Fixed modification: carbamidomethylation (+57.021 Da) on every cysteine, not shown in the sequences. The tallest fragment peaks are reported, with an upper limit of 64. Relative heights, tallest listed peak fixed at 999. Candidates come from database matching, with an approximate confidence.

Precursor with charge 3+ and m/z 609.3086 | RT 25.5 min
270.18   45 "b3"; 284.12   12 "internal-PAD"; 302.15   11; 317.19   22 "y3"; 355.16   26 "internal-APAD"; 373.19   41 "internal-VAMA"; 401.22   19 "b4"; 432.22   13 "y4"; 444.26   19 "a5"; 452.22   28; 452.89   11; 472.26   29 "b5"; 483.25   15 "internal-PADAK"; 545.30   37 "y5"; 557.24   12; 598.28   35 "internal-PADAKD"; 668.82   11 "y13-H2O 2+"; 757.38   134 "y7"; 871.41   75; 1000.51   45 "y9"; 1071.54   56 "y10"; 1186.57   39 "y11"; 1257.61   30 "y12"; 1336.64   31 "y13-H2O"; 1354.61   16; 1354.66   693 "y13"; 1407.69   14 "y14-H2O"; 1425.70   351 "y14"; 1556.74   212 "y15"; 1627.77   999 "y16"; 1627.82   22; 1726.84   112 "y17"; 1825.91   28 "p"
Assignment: VVAMAPADAKDPDLDAAR (confidence 99%)
Modified residues: none | Chemical formula: C77H128N22O27S | Calculated mass: 1824.9040 Da | Backbone bonds with an ion: 13 of 17 | From protein: Thioredoxin (CCNA_00109, A0A0H3C5Z7) | Residues: 186-203 | Taxon: Caulobacter vibrioides | Peptide ends: one end was not made by the enzyme

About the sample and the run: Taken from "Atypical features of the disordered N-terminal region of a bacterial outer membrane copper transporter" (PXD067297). Species of origin: Caulobacter vibrioides NA1000. Conditions of this sample: strain: NA1000; medium: PYE. Digestion protease: trypsin. The mass spectrometer used for acquisition was timsTOF Pro.